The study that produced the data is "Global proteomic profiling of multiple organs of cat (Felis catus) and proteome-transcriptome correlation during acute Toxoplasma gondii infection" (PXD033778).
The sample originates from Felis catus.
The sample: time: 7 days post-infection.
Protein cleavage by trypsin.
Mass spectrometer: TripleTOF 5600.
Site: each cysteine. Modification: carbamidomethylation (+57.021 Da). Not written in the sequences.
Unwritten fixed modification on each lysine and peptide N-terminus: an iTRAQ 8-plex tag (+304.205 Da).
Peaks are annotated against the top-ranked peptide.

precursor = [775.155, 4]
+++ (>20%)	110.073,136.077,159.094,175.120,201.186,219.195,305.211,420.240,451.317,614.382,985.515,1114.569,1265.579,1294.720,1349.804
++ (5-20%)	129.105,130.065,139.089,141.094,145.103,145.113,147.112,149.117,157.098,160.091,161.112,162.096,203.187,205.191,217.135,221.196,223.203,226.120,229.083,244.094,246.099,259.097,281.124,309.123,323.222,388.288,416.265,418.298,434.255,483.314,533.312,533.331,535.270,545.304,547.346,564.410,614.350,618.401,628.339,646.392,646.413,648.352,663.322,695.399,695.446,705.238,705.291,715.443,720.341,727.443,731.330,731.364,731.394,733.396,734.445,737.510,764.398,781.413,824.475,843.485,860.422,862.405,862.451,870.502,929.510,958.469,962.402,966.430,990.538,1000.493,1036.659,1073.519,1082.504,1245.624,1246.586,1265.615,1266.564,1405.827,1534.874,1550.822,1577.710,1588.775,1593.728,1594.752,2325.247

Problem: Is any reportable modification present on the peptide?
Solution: Nope.

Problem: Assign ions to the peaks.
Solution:
- whole tag, 305.211
- b1, 420.240
- y1, 451.317
- b2, 535.270
- y2, 564.410
- b3, 663.322
- y3, 695.446
- b4, 720.341
- y4, 824.475
- b6, 862.405
- b14^2, 1073.519
- b7, 1294.720

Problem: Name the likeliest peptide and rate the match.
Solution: DDQGAAKPFTEDDFQEMIK (0.99)